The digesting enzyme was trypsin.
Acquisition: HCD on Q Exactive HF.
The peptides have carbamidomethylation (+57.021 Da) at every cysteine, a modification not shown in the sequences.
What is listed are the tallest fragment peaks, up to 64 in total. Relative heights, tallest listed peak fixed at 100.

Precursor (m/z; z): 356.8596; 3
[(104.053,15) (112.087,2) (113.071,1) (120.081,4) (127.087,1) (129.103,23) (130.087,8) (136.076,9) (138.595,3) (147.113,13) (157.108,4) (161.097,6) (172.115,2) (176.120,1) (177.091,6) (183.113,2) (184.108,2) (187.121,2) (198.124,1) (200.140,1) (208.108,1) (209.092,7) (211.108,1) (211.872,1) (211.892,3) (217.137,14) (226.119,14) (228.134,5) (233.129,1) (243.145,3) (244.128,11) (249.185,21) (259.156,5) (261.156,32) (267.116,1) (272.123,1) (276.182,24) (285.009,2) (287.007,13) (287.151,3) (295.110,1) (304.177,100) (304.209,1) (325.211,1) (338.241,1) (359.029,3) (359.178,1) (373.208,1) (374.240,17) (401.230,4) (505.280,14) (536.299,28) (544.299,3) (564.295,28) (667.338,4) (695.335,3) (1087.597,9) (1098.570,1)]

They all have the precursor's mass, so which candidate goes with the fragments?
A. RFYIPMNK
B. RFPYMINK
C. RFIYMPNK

Choose B, RFPYMINK. Looking at matched b and y ions, we get 3 for A, 8 for B and 3 for C.

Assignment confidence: 99%
Annotated peaks: {"147.113": "y1", "261.156": "y2", "374.240": "y3", "505.280": "y4", "304.177": "b2", "401.230": "b3", "564.295": "b4", "695.335": "b5", "129.103": "y1-18", "130.087": "y1-17", "243.145": "y2-18", "244.128": "y2-17", "287.151": "b2-17", "276.182": "a2", "536.299": "a4", "667.338": "a5", "200.140": "int IN-28", "228.134": "int IN", "267.116": "int YM-28", "295.110": "int YM", "359.178": "int MIN", "104.053": "Imm-M", "112.087": "Imm-R-17", "120.081": "Imm-F", "136.076": "Imm-Y"}